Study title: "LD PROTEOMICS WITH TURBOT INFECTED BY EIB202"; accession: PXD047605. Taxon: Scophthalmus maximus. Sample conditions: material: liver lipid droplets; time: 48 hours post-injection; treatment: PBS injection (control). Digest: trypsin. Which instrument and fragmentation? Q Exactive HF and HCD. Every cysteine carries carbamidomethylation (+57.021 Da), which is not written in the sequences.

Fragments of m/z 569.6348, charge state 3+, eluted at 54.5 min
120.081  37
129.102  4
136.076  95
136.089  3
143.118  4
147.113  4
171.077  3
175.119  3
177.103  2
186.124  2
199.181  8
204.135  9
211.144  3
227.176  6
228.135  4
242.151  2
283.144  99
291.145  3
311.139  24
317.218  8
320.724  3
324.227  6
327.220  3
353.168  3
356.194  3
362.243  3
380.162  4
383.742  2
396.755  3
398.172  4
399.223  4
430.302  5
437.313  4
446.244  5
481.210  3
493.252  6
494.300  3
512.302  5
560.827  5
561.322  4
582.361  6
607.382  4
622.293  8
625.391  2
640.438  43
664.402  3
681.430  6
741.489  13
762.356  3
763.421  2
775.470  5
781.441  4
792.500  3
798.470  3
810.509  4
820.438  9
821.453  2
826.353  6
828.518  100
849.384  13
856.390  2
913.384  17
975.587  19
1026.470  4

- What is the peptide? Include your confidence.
  ILLQNVISGM[Oxidation]EGNFR
Est. probability: 99%
Alternative assignments: none found

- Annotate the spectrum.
  imm(F) 120.081, y1 175.119, a2 199.181, b2 227.176, y4 493.252, b5 582.361, y5 622.293, b6-17 664.402, b6 681.430, y7-64 762.356, y7 826.353, y8-64 849.384, y8 913.384, y9 1026.470

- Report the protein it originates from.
  Metalloendopeptidase (F2P81_005013, A0A6A4T800), residues 197 to 211; number of other genes with the same peptide: 3.

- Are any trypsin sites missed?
  Count: 0.